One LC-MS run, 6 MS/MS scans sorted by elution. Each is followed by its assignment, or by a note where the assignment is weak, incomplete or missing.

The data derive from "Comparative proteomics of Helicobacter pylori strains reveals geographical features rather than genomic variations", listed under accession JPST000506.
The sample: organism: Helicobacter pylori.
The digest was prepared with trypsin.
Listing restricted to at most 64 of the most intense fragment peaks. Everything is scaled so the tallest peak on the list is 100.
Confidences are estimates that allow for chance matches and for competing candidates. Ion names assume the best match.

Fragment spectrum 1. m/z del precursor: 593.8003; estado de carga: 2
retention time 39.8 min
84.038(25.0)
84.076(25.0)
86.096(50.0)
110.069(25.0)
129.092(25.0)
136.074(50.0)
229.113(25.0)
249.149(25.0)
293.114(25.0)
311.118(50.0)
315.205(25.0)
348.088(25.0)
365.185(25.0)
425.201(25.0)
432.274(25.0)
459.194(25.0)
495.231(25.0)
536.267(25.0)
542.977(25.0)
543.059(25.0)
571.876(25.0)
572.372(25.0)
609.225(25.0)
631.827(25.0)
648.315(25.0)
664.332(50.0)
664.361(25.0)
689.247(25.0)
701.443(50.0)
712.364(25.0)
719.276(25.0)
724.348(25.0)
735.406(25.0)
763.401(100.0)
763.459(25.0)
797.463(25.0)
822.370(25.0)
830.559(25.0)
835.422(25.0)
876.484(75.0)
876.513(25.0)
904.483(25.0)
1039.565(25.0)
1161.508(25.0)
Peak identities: Imm-L/I (86.096), Imm-H (110.069), Imm-Y (136.074), y2-H2O (293.114), y2 (311.118), b3 (365.185), b6 (664.332), a7 (735.406), b7 (763.401), b8 (876.484)
ID: VQHLEGVIYE, probability 0.90
Molecular formula: C54H83N13O17 | Calculated mass: 1185.6030 Da | Share of listed intensity explained: 35%

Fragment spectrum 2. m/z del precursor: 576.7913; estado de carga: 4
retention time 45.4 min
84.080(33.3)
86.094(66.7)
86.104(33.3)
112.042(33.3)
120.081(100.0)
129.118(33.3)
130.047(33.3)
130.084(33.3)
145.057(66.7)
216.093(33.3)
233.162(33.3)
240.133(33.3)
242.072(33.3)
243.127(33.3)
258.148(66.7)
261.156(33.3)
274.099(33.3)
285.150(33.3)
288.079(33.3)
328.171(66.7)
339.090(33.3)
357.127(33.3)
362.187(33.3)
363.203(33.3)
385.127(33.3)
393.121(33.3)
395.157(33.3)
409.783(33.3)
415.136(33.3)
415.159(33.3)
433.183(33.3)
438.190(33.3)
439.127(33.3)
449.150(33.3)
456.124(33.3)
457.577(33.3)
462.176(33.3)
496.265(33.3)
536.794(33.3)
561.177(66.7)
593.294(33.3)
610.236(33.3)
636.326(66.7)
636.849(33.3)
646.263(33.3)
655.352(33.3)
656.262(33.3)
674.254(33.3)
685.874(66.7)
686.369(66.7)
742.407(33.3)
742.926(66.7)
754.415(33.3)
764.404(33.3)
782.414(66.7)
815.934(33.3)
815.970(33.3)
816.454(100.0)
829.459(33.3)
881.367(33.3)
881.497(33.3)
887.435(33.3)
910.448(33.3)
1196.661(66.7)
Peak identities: Imm-K-NH3 (84.080), Imm-L/I (86.094), Imm-F (120.081), y1-NH3 (130.084), a2 (145.057), y2-NH3 (258.148), internal-SGE (274.099), b3 (288.079), y12+++ (457.577), y9++ (536.794), b6 (561.177), y11++ (636.326), a7 (646.263), b7-H2O (656.262), b7 (674.254), y12++ (685.874), y12++ M+1 (686.369), y13++ (742.407), y14++ (815.934)
ID: DGDSGEIFIVQARPETVQSQK, probability 0.90
Molecular formula: C98H158N28O36 | Calculated mass: 2303.1394 Da | Share of listed intensity explained: 35%

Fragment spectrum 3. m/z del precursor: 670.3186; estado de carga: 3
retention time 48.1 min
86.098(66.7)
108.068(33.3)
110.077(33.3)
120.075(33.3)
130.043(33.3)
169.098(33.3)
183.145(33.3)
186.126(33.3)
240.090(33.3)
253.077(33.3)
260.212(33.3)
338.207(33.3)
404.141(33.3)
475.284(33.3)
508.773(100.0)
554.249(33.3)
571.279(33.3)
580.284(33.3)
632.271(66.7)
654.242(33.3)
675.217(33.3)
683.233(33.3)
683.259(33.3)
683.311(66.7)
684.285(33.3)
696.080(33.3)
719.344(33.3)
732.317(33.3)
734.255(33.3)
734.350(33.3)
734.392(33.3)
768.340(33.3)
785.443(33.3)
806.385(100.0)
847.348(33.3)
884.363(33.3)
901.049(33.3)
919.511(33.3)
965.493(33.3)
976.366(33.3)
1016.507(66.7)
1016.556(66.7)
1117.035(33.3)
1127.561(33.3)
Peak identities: Imm-L/I (86.098), y4 (475.284), y9++ (508.773), b6-H2O (554.249), b7-H2O (683.311), b7-NH3 (684.285), y6 (719.344), y7 (806.385), b8-NH3 (847.348), b9-NH3 (976.366), y9 (1016.507), y10-H2O (1127.561)
ID: DGANTLEYEPLSDESLQK, probability 0.60 or something unlisted, probability 0.40

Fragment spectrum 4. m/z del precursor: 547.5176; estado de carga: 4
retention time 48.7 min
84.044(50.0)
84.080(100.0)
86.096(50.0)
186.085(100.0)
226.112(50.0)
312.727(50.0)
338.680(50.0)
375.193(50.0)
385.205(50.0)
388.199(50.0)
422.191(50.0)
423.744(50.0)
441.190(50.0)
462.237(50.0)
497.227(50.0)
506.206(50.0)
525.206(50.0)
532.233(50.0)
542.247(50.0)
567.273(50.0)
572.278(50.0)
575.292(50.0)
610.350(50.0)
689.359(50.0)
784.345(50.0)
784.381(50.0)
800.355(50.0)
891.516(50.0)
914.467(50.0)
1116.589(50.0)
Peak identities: Imm-E-H2O (84.044), Imm-K-NH3 (84.080), Imm-L/I (86.096), b2 (186.085), y3 (375.193), y4 (462.237), b5 (542.247), y6 (689.359), y8 (914.467)
ID: ANLENLTNAMSNPQNLSNNK, probability 0.45 or ANIENLTNAMSNPQNLSNNK, probability 0.45

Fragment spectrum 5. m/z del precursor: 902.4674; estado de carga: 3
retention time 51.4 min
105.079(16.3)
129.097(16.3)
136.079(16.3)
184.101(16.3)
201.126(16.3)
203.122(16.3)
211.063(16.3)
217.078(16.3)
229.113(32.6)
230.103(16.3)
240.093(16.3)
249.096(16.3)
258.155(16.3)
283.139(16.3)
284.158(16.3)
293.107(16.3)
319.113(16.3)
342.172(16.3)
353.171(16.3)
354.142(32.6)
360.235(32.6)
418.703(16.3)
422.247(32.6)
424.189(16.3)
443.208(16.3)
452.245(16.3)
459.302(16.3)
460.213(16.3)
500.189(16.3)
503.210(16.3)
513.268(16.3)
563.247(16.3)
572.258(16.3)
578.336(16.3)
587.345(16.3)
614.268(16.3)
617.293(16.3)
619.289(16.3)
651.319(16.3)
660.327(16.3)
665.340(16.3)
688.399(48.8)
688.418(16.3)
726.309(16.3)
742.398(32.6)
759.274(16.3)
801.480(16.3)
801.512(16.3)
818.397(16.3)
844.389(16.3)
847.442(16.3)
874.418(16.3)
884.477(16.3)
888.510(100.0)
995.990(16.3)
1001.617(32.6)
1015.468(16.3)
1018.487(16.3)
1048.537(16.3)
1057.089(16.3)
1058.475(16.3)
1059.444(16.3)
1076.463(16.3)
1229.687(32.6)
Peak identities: y5 (587.345), y6 (688.399), y7 (801.480), y8 (888.510), y9 (1001.617), b10-H2O (1058.475), b10-NH3 (1059.444), b10 (1076.463), y11 (1229.687)
ID: SDLGSVQNQM[Oxidation]ISTVNNISITQVNVK, probability 0.90
Molecular formula: C112H193N33O42S | Calculated mass: 2704.3702 Da | Share of listed intensity explained: 23% | From protein: Flagellin A (flaA, P0A0S1) | Species: Helicobacter pylori

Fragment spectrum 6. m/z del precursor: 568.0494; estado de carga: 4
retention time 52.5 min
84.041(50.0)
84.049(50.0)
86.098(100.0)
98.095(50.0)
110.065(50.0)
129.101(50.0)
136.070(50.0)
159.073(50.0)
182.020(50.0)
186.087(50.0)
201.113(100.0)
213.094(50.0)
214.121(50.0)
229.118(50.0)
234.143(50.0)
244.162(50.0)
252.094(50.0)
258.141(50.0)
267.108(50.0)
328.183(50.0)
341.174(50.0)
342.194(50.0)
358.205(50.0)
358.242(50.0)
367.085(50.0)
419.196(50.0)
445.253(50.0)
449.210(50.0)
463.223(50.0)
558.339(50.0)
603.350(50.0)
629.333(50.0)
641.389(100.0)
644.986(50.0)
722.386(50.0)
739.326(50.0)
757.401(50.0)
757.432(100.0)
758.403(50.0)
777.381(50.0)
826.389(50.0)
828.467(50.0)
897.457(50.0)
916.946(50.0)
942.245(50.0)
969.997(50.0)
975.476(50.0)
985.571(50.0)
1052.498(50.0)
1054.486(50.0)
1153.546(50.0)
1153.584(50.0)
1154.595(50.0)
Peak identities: Imm-L/I (86.098), y1-H2O (129.101), y4-H2O++ (214.121), b2 (229.118), b3 (328.183), y3-NH3 (341.174), y3 (358.205), y7 (757.432), b10 (1054.486), b11 (1153.584), b11 M+1 (1154.595)
ID: DIVNIM[Oxidation]ASHGVPYVAQLSPNK, probability 0.90
Molecular formula: C100H161N27O31S | Calculated mass: 2268.1573 Da | Share of listed intensity explained: 23%